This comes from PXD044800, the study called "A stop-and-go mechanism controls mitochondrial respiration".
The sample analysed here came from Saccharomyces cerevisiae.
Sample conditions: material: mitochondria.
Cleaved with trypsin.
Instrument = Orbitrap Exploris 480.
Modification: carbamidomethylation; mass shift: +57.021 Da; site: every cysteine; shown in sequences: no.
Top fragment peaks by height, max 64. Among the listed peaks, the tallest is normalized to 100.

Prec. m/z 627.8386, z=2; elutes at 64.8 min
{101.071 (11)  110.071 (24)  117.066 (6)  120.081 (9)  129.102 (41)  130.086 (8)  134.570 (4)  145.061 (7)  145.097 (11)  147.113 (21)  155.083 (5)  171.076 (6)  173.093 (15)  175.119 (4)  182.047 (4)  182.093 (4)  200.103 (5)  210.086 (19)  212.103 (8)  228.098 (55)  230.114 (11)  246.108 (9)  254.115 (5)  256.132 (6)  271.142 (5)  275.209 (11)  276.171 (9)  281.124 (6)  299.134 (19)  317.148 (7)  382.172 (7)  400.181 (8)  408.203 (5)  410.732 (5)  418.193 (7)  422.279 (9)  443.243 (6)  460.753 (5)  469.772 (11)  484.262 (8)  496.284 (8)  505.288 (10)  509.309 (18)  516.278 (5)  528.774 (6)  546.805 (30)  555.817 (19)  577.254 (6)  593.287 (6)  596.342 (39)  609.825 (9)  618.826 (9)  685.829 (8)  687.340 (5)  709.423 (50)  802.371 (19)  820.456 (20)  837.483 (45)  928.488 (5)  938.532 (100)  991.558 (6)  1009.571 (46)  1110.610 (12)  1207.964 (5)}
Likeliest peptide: GSTATQLSSFKK
Probability: 99%
Mods: none | Theoretical neutral mass: 1253.6616 Da | Cleavages seen: 10 of 11 | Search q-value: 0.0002 | Species: Saccharomyces cerevisiae | Observed mass: 1253.663 Da
Fragment matches: 147.113 -> y1 | 275.209 -> y2 | 422.279 -> y3 | 509.309 -> y4 | 596.342 -> y5 | 709.423 -> y6 | 837.483 -> y7 | 938.532 -> y8 | 469.772 -> y8(2+) | 1009.571 -> y9 | 505.288 -> y9(2+) | 1110.610 -> y10 | 555.817 -> y10(2+) | 145.061 -> b2 | 246.108 -> b3 | 317.148 -> b4 | 418.193 -> b5 | 129.102 -> y1-H2O | 130.086 -> y1-NH3 | 820.456 -> y7-NH3 | 410.732 -> y7-NH3(2+) | 991.558 -> y9-H2O | 496.284 -> y9-H2O(2+) | 546.805 -> y10-H2O(2+) | 228.098 -> b3-H2O | 299.134 -> b4-H2O | 400.181 -> b5-H2O | 117.066 -> a2 | 618.826 -> precursor-H2O(2+) | 145.097 -> internal TA-CO | 155.083 -> internal TA-H2O | 173.093 -> internal TA | 212.103 -> internal TQ-H2O | 230.114 -> internal TQ | 276.171 -> internal FK | 101.071 -> imm Q | 120.081 -> imm F